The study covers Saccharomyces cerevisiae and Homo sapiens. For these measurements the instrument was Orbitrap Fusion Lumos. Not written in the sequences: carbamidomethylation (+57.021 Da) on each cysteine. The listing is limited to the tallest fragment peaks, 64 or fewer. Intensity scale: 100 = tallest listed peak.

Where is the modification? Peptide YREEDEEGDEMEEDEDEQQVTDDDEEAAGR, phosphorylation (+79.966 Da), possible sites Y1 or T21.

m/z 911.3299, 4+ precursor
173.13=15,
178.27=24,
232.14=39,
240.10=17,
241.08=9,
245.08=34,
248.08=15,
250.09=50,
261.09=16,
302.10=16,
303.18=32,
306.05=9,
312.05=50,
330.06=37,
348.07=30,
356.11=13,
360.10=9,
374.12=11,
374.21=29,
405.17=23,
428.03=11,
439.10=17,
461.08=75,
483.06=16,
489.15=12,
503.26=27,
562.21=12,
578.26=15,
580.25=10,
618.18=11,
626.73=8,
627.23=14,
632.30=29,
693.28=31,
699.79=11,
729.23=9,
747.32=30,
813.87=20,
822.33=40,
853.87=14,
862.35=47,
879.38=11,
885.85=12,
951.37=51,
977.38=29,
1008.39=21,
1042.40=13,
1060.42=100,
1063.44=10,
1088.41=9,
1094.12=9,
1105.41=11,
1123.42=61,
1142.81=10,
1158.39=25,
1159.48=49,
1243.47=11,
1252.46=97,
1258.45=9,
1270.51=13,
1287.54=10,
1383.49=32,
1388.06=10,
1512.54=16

With the modification on T21 there is a fit to b7+ at 951.37, b9+ at 1123.42 and b10+ at 1252.46; with it on Y1 there is not. The site turns out to be T21: YREEDEEGDEMEEDEDEQQVT[Phospho]DDDEEAAGR.

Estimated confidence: 99%
Matched peaks: 232.14: y2+ | 245.08: ED internal | 261.09: EM internal | 302.10: EGD internal | 303.18: y3+ | 356.11: EED-H2O internal | 360.10: DED internal | 374.12: EED internal | 374.21: y4+ | 489.15: EDED internal | 503.26: y5+ | 562.21: b9++ | 578.26: b4+ | 580.25: y11-H3PO4++ | 626.73: b10++ | 632.30: y6+ | 693.28: b5+ | 747.32: y7+ | 822.33: b6+ | 862.35: y8+ | 951.37: b7+ | 977.38: y9+ | 1008.39: b8+ | 1060.42: y10-H3PO4+ | 1105.41: b9-H2O+ | 1123.42: b9+ | 1158.39: y10+ | 1159.48: y11-H3PO4+ | 1252.46: b10+ | 1287.54: y12-H3PO4+ | 1383.49: b11+ | 1512.54: b12+